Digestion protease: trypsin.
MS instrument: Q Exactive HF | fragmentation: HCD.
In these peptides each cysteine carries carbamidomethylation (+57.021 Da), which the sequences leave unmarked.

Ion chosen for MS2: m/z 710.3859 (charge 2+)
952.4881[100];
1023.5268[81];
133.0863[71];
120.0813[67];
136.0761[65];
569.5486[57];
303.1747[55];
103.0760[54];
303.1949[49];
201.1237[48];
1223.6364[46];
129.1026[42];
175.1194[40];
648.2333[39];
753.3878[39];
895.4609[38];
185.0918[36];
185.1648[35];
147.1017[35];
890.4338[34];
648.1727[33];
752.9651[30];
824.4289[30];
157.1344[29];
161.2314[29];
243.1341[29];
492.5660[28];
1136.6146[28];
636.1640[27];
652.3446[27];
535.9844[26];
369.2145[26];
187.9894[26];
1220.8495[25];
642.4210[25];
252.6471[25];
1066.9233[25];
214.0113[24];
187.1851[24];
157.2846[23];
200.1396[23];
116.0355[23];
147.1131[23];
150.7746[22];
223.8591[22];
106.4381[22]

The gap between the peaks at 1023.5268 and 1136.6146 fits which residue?
Gap: 113.0878 | Match: leucine or isoleucine (L/I) | Residue mass: 113.0841

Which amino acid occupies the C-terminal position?
Arginine, written R.

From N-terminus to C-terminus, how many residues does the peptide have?
15 residues.

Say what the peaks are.
y1 at 175.12 | y7 at 753.39 | y8 at 824.43 | y9 at 895.46 | y10 at 952.49 | y11 at 1023.53 | y12 at 1136.61 | y13 at 1223.64 | y14-NH3++ at 652.34 | int. PSLA at 369.21 | imm(Y) at 136.08

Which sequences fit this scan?
VPSLAGAAGYISSAR [99%]

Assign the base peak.
m/z 952.4881, ion y10, the last 10 residues (GAAGYISSAR), charge 1+.

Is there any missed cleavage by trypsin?
Missed cleavages: none.